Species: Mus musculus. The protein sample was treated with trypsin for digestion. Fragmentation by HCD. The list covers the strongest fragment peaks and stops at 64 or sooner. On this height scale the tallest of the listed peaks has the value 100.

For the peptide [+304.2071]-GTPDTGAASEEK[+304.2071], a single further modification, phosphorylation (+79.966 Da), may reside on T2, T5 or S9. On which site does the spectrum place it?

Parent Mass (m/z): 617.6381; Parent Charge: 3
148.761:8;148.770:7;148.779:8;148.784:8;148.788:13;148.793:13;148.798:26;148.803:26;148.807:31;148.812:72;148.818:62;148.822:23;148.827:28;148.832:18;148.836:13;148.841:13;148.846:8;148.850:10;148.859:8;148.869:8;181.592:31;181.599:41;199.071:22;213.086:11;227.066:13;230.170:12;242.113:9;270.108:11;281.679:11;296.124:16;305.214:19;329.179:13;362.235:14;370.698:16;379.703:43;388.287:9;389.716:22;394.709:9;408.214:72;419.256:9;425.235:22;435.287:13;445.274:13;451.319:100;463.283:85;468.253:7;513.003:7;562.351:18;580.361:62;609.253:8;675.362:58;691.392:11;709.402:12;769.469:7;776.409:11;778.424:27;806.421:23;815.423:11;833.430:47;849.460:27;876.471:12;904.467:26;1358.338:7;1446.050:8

Evidence: b5+ at 776.409, b6+ at 833.430 and b7+ at 904.467. Fits S9. Does not fit T5. When tested against b2+ at 463.283, b4+ at 675.362 and b6+ at 833.430, the placement at S9 holds and the placement at T2 does not. The position is S9, as in [+304.2071]-GTPDTGAAS[+79.9663]EEK[+304.2071].

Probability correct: 99%
Interpreted peaks: int(PD) (213.086), y2-H2O++ (281.679), intact tag (305.214), b1+ (362.235), y4-H3PO4++ (389.716), y5-H3PO4++ (425.235), a2+ (435.287), b2-H2O+ (445.274), y1+ (451.319), b2+ (463.283), y2-H2O+ (562.351), y2+ (580.361), b4+ (675.362), y3-H2O+ (691.392), y3+ (709.402), b5+ (776.409), y4-H3PO4+ (778.424), b6-H2O+ (815.423), b6+ (833.430), y5-H3PO4+ (849.460), a7+ (876.471), b7+ (904.467)